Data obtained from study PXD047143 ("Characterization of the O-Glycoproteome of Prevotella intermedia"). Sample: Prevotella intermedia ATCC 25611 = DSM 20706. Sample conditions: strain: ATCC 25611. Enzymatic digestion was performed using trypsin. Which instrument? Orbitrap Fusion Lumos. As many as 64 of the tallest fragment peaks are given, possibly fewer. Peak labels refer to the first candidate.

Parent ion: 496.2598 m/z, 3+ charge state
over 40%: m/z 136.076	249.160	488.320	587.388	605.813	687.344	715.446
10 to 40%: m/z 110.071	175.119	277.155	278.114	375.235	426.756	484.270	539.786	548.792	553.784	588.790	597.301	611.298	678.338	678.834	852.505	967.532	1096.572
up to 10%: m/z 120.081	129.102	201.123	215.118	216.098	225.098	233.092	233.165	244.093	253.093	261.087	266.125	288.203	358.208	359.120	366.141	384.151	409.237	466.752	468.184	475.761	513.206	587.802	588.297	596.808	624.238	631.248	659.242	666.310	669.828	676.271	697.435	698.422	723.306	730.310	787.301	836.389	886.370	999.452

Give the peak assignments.
y1 +R	175.119
y2 +I	288.203
y3 +S	375.235
y4 +L	488.320
y5 +V	587.388
y6 +Q	715.446
y7 +H	852.505
y7 2+	426.756
y8 +D	967.532
y8 2+	484.270
y9 +E	1096.572
y9 2+	548.792
y10 2+ +N	605.813
y11 2+ +Y	687.344
b2 +IY	277.155
b8	999.452
y3-NH3	358.208
y6-H2O	697.435
y6-NH3	698.422
y8-NH3 2+	475.761
y9-H2O 2+	539.786
y10-H2O 2+	596.808
y10-NH3 2+	597.301
y11-H2O 2+	678.338
y11-NH3 2+	678.834
a2	249.160
LS internal	201.123
NE-CO internal	216.098
DH-CO internal	225.098
NE internal	244.093
DH internal	253.093
HQ internal	266.125
YN internal	278.114
NED internal	359.120
imm. H	110.071
imm. Y	136.076

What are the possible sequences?
IYNEDHQVLSIR (firm)

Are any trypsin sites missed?
Missed cleavages: none.